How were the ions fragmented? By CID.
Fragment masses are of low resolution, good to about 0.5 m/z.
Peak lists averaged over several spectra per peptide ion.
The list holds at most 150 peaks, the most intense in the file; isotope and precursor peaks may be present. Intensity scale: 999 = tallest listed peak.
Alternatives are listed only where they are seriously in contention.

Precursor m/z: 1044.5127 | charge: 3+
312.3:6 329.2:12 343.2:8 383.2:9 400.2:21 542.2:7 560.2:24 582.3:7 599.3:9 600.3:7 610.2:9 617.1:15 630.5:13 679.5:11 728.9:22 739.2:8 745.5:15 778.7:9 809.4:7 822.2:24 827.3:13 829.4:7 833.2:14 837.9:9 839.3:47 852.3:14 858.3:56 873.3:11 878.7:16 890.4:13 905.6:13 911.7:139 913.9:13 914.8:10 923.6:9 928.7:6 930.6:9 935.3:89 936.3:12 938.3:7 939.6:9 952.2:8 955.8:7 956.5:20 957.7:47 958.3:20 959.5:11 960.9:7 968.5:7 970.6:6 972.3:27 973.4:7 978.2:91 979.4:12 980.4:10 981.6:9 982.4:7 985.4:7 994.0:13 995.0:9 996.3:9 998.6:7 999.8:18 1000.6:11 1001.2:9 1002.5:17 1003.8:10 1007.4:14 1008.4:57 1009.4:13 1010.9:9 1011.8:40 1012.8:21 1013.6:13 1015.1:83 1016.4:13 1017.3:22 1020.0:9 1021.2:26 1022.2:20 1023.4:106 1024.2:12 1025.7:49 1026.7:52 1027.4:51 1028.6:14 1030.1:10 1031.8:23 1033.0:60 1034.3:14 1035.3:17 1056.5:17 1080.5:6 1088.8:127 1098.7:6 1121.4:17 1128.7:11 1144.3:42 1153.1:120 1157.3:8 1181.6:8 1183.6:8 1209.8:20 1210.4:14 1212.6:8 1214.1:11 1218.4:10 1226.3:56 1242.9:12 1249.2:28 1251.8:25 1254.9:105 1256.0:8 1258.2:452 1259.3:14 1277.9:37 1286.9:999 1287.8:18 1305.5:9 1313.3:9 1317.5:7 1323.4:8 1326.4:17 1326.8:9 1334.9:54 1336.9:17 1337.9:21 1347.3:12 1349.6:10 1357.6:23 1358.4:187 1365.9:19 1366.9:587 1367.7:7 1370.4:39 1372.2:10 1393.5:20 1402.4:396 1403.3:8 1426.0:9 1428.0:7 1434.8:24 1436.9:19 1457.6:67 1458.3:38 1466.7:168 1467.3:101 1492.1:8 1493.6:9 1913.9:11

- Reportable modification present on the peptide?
  Yes. Reportable: carbamidomethylation on C5 and oxidation on M10.

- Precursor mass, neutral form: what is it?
  3130.516 Da = 3 × (m/z − 1.00728).

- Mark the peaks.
  728.9 y12++; 822.2 y14++ +SV; 957.7 y17++ +SAL; 1015.1 y18++ +D; 1088.8 y19++ +M[+15.9949]; 1153.1 y20++ +E; 1209.8 y21++ +L; 1258.2 y22++ +P; 839.3 y22+++; 1286.9 y23++ +G; 858.3 y23+++; 1366.9 y24++ +C[+57.0215]; 911.7 y24+++; 1402.4 y25++ +A; 935.3 y25+++; 1466.7 y26++ +E; 978.2 y26+++; 400.2 b4; 560.2 b5 +C[+57.0215]; 956.5 b9; 1251.8 b23++; 1144.3 y20-H2O++; 1249.2 y22-H2O++; 1358.4 b13-H2O or y24-NH3++

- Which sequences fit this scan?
  AQEAC[+57.0215]GPLEM[+15.9949]DSALSVVQNLEKDLQEIK
P(correct): 0.99
Alternatives: none close

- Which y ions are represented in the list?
  y12, y14, y17, y18, y19, y20, y21, y22, y23, y24, y25 and y26.